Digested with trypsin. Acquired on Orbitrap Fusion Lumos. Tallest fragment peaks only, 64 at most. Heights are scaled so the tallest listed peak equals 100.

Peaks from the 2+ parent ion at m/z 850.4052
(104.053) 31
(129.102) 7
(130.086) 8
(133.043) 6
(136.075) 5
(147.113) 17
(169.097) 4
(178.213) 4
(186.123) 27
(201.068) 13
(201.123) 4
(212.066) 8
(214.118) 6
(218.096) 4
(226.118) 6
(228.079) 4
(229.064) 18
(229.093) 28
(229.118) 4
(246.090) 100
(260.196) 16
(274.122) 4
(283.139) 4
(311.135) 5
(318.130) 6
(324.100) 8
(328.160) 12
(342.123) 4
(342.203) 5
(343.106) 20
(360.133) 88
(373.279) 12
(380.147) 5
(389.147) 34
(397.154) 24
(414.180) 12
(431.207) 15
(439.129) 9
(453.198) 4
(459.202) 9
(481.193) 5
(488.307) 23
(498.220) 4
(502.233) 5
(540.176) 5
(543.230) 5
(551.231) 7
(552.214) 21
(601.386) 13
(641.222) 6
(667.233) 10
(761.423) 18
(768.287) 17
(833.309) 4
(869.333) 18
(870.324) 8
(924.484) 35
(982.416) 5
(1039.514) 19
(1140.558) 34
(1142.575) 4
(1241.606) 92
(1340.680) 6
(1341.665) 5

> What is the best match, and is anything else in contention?
1. MNNVTTDYC[Carbamidomethyl]LDIIK | 99%

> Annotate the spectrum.
104.053,immonium M
129.102,y1-H2O
130.086,y1-NH3
133.043,immonium C(cam)
136.075,immonium Y
147.113,y1
186.123,internal-NV-CO
201.123,internal-VT
214.118,internal-NV
218.096,a2
228.079,b2-H2O
229.064,b2-NH3
229.093,internal-NN
229.118,internal-LD
246.090,b2
260.196,y2
274.122,internal-C[Carbamidomethyl]L
318.130,internal-TTD
324.100,internal-YC[Carbamidomethyl]
328.160,internal-NNV
342.123,b3-H2O
342.203,internal-LDI
343.106,b3-NH3
360.133,b3
373.279,y3
380.147,internal-TDY
389.147,internal-C[Carbamidomethyl]LD
431.207,a4
439.129,internal-DYC[Carbamidomethyl]
459.202,b4
481.193,internal-TTDY
488.307,y4
502.233,internal-C[Carbamidomethyl]LDI
540.176,internal-TDYC[Carbamidomethyl]
552.214,internal-DYC[Carbamidomethyl]L
601.386,y5
761.423,y6
924.484,y7
1039.514,y8
1140.558,y9
1241.606,y10
1340.680,y11

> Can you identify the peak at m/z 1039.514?
m/z 1039.514 is y8: the last 8 residues (DYCLDIIK), charge 1+.

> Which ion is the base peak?
m/z 246.090, ion b2, the first 2 residues (MN), charge 1+.